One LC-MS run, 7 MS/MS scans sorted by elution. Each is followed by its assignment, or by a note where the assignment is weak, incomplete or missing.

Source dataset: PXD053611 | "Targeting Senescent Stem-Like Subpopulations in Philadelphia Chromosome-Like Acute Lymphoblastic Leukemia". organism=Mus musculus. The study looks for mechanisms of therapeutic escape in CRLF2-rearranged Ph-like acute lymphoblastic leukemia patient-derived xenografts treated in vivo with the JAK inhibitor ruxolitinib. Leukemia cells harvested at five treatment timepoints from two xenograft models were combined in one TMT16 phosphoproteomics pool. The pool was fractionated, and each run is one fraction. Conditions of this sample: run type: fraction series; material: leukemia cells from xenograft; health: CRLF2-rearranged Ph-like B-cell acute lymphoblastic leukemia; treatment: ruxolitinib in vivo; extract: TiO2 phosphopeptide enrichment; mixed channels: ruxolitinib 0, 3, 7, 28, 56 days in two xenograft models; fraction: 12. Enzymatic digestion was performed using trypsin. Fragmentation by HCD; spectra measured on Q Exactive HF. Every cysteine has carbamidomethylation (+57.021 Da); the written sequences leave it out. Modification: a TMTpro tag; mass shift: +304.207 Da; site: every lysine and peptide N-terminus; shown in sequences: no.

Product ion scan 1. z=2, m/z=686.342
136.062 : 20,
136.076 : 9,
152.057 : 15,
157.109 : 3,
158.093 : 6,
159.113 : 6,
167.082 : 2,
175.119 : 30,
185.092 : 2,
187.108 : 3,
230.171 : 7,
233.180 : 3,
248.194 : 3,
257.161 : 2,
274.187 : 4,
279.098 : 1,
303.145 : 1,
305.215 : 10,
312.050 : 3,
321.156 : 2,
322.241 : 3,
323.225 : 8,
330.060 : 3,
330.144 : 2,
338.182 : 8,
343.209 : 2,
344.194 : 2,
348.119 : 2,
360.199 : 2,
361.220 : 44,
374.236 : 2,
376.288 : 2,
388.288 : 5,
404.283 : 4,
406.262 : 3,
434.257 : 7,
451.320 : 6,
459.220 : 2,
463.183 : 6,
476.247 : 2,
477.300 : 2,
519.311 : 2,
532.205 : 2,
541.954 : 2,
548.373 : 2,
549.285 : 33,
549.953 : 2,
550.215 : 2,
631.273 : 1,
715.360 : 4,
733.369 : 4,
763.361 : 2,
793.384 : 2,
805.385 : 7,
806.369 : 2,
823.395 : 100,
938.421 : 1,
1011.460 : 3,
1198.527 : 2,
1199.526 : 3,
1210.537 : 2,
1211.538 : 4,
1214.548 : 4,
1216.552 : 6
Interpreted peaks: y1 = 175.119, y2 = 274.187, y3 = 361.220, y4 = 476.247, y7 = 823.395, y8 = 938.421, b1 = 434.257, b2 = 549.285, b4 = 733.369, b6 = 1011.460, y1-H2O = 157.109, y1-NH3 = 158.093, y2-NH3 = 257.161, y3-H2O = 343.209, y3-NH3 = 344.194, y4-NH3 = 459.220, y7-H2O = 805.385, y7-NH3 = 806.369, b4-H2O = 715.360, a1 = 406.262, int(SV-CO) = 159.113, int(PS-H2O) = 167.082, int(PS) = 185.092, int(SV) = 187.108, int(YD) = 279.098, int(DPSY) = 463.183, int(PSYDS) = 550.215, immonium Y = 136.076, tag ion = 305.215
Hits:
* EDPSYDSVR (99%)
Molecular formula: C52[13C]7H91N13[15N]2O22; Observed mass: 1370.669 Da

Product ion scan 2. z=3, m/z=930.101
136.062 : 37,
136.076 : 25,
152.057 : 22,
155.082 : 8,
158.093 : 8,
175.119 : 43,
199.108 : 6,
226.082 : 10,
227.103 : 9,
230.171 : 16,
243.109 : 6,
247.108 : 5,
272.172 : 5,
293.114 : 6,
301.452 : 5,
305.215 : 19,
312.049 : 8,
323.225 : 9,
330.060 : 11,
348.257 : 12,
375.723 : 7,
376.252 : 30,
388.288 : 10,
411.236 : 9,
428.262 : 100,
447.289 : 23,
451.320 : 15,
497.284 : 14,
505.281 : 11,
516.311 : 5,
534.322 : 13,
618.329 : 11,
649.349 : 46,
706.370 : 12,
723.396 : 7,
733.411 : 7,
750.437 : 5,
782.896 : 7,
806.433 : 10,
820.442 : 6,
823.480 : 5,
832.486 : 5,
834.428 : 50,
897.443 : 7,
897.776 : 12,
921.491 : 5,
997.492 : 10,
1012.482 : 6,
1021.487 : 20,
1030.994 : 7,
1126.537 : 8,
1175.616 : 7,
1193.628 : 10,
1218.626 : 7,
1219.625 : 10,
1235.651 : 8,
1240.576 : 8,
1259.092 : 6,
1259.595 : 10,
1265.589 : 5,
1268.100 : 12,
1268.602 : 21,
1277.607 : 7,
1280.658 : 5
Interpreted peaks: y1 = 175.119, y4 = 428.262, b1 = 376.252, b2 = 447.289, b3 = 534.322, b4 = 649.349, b5 = 706.370, b6 = 834.428, b7 = 997.492, b8 = 1126.537, b9 = 1240.576, y1-NH3 = 158.093, y4-NH3 = 411.236, y5-H3PO4 = 497.284, y7-H3PO4 = 750.437, y7-H3PO4++ = 375.723, y10-H3PO4++ = 505.281, y12-H3PO4 = 1235.651, y12-H3PO4++ = 618.329, y15-H3PO4++ = 782.896, y19-H3PO4++ = 1021.487, b3-H2O = 516.311, a1 = 348.257, a6 = 806.433, parent-H3PO4+++ = 897.443, int(PG) = 155.082, int(PE-CO) = 199.108, int(PE) = 227.103, int(NQ) = 243.109, int(YE) = 293.114, immonium Y = 136.076, tag ion = 305.215, parent-H3PO4+++ isotope = 897.776
Hits:
* AASDGQYENQSPEATSPRS[+79.9663]PGVR (98%)
Molecular formula: C106[13C]7H180N33[15N]2O45P; Observed mass: 2787.281 Da

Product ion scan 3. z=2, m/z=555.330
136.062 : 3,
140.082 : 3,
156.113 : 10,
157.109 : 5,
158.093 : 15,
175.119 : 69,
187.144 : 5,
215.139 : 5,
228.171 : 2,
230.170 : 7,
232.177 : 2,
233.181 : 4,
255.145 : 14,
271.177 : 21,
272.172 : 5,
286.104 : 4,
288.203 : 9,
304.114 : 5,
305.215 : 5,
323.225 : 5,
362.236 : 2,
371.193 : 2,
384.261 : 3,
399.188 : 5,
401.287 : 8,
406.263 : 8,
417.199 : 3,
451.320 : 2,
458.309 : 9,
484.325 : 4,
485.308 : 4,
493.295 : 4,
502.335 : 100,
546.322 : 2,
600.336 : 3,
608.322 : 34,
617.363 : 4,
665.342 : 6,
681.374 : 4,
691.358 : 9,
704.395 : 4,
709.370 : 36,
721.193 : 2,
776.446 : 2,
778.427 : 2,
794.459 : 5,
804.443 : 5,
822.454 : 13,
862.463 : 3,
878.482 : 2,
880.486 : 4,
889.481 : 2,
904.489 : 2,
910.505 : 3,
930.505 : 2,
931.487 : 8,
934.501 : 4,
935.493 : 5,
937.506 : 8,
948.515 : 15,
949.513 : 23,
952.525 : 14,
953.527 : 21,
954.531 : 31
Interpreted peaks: y1 = 175.119, y2 = 288.203, y3 = 401.287, y4 = 502.335, y5 = 617.363, y6 = 704.395, b1 = 406.263, b2 = 493.295, b3 = 608.322, b4 = 709.370, b5 = 822.454, y1-H2O = 157.109, y1-NH3 = 158.093, y2-NH3 = 271.177, y3-NH3 = 384.261, y4-H2O = 484.325, y4-NH3 = 485.308, y5-NH3 = 600.336, b4-H2O = 691.358, b5-H2O = 804.443, a4 = 681.374, a5 = 794.459, parent-H2O++ = 546.322, int(TI-CO) = 187.144, int(TI) = 215.139, int(SDT-H2O) = 286.104, int(SDT) = 304.114, int(SDTI) = 417.199, tag ion = 305.215
Hits:
* TSDTIIR (99%)
Molecular formula: C41[13C]7H85N11[15N]2O16; Observed mass: 1108.645 Da

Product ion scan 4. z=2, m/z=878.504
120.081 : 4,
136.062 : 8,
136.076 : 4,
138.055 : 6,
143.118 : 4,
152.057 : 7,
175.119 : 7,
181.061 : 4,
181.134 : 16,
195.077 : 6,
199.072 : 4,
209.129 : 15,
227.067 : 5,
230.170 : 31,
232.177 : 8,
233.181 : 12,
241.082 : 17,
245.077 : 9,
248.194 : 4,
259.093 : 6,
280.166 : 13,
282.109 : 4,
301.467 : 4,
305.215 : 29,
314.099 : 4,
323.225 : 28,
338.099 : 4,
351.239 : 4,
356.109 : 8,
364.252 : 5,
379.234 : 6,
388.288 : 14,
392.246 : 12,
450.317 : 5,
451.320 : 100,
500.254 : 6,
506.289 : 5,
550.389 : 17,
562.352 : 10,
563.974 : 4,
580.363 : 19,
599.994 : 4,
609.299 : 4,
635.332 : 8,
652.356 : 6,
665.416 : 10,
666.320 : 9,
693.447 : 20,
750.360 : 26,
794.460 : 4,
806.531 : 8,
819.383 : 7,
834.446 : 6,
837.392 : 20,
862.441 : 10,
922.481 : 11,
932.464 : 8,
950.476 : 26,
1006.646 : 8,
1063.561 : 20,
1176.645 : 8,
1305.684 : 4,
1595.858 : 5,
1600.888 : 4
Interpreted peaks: y1 = 451.320, y2 = 580.363, y3 = 693.447, y4 = 806.531, y6 = 1006.646, b1 = 392.246, b2 = 506.289, b3 = 635.332, b4 = 750.360, b5 = 837.392, b6 = 950.476, b7 = 1063.561, b8 = 1176.645, b9 = 1305.684, y2-H2O = 562.352, b5-H2O = 819.383, b6-H2O = 932.464, a1 = 364.252, a6 = 922.481, int(ED-H2O) = 227.067, int(ED) = 245.077, tag ion = 305.215
Hits:
* SNEDSLILEK (99%)
Molecular formula: C64[13C]14H132N14[15N]4O26; Observed mass: 1754.993 Da

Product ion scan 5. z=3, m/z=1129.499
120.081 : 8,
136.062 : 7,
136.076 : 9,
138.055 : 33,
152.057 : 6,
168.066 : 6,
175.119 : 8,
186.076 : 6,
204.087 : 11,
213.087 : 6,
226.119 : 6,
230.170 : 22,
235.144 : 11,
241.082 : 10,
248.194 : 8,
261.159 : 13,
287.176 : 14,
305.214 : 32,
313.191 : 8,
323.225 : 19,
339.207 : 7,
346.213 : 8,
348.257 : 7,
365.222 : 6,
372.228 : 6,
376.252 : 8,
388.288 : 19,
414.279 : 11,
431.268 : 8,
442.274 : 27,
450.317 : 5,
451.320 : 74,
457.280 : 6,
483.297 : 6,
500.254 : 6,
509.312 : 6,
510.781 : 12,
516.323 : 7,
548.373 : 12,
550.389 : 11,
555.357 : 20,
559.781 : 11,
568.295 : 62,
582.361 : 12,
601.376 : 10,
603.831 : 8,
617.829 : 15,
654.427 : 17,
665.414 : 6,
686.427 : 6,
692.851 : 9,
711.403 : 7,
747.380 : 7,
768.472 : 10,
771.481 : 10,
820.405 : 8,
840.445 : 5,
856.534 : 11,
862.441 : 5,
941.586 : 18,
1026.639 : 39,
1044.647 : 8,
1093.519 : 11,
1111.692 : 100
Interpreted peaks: y1 = 451.320, y2 = 582.361, y3 = 711.403, y4 = 840.445, b1 = 442.274, b2 = 555.357, b3 = 654.427, b4 = 768.472, b6++ = 510.781, b7++ = 568.295, b8++ = 617.829, b11++ = 820.405, b7-NH3++ = 559.781, a1 = 414.279, immonium F = 120.081, tag ion = 305.214
Hits:
* HIVNHDDVFEESEELS[+79.9663]S[+79.9663]DEEMK (60%)
* HIVNHDDVFEES[+79.9663]EELS[+79.9663]SDEEMK (20%)
* HIVNHDDVFEES[+79.9663]EELSS[+79.9663]DEEMK (15%)
Observed mass: 3385.475 Da

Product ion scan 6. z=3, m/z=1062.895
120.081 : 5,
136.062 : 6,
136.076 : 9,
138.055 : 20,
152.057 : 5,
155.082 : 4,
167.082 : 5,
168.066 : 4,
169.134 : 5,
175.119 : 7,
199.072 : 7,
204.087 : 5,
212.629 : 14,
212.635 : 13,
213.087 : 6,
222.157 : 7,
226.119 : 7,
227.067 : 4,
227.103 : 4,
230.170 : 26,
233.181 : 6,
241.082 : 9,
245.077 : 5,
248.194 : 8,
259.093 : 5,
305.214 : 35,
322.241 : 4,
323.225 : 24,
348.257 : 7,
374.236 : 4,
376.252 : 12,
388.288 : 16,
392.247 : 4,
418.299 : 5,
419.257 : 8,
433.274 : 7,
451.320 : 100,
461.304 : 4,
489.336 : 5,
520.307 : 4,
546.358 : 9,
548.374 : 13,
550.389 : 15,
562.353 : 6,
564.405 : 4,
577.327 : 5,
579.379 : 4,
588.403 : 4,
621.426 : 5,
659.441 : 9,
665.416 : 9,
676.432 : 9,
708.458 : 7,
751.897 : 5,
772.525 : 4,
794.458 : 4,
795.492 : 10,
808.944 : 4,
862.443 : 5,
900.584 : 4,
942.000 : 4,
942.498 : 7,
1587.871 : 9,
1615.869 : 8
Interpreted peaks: y1 = 451.320, y2 = 564.405, y3 = 621.426, y4 = 708.458, y5 = 795.492, b1 = 419.257, b2 = 520.307, b3 = 577.327, b13++ = 751.897, b14 = 1615.869, b17-H3PO4++ = 942.000, a14 = 1587.871, tag ion = 305.214, b17-H3PO4++ isotope = 942.498
Hits:
* NTGVSSASRPSPGIPTS[+79.9663]PSNLSSGLK (70%)
* NTGVSSASRPSPGIPT[+79.9663]SPSNLSSGLK (15%)
Observed mass: 3185.663 Da

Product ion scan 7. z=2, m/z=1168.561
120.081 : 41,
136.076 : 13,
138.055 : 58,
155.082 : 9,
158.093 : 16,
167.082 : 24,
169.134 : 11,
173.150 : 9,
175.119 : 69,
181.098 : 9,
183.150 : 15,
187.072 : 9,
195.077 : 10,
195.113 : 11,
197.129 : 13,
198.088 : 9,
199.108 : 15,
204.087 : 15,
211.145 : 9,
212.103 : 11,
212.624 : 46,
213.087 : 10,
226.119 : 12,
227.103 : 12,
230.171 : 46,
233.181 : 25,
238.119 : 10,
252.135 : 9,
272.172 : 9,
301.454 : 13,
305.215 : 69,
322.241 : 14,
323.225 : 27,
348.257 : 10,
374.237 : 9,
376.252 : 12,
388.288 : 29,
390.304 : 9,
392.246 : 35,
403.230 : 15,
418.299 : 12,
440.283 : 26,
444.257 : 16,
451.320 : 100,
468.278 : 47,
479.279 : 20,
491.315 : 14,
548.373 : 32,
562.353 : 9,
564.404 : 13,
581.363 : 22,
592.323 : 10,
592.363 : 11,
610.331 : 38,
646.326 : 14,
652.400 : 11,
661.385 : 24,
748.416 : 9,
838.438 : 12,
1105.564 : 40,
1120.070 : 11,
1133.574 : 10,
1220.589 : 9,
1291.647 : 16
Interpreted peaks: y1 = 175.119, y3 = 403.230, y9 = 1105.564, y10 = 1220.589, b1 = 392.246, b2 = 479.279, b3 = 592.363, y1-NH3 = 158.093, b4-H3PO4 = 661.385, b5-H3PO4 = 748.416, b9-H3PO4 = 1133.574, immonium F = 120.081, tag ion = 305.215
Hits:
* SSLS[+79.9663]SAQADFNQLAELDR (65%)
* SSLSS[+79.9663]AQADFNQLAELDR (30%)
Observed mass: 2335.107 Da